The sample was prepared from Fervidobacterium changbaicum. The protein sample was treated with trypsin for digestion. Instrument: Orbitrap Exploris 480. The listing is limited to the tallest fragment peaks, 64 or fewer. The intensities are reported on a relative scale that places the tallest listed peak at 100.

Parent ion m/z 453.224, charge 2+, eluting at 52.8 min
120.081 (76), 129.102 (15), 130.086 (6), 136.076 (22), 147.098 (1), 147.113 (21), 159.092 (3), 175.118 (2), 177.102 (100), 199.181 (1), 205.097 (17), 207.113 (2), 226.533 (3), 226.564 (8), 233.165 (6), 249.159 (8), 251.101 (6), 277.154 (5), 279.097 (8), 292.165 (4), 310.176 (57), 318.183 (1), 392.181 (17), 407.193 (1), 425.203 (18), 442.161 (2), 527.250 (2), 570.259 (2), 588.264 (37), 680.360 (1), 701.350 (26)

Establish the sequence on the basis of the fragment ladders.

The precursor, m/z 453.224 with charge state 2+, has neutral mass 904.433 Da.

y series (read from the C-terminus; start 19.018, water plus a proton):
y1 147.113: +128.095 = K
y2 310.176: +163.063 = Y
y3 425.203: +115.027 = D
y4 588.264: +163.061 = Y
y5 701.350: +113.086 = L/I
MH+ exceeds the last y ion by 204.09, corresponding to a gap, perhaps F + G

b ladder as read from the N-terminus, with a proton (1.007) as the base:
b2 205.097: +204.090 = a gap, perhaps F + G
b3 318.183: +113.086 = L/I

Reading, N- to C-terminus: <gap 204.090>LYDYK (unresolved stretches are given as masses). Each L may be isoleucine.

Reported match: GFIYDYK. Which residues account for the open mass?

GF accounts for the 204.090 gap (calc. 204.090).
Whole peptide: calculated 904.433 Da, measured 904.433.

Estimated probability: 99%
Interpreted peaks: 177.102 a2 | 120.081 imm F | 310.176 y2 | 588.264 y4 | 701.350 y5 | 136.076 imm Y | 147.113 y1 | 425.203 y3 | 205.097 b2 | 392.181 int IYD | 129.102 y1-H2O | 249.159 int IY-CO | 279.097 int YD | 130.086 y1-NH3 | 251.101 int YD-CO | 277.154 int IY | 292.165 y2-H2O | 570.259 y4-H2O | 442.161 int YDY | 407.193 y3-H2O | 318.183 b3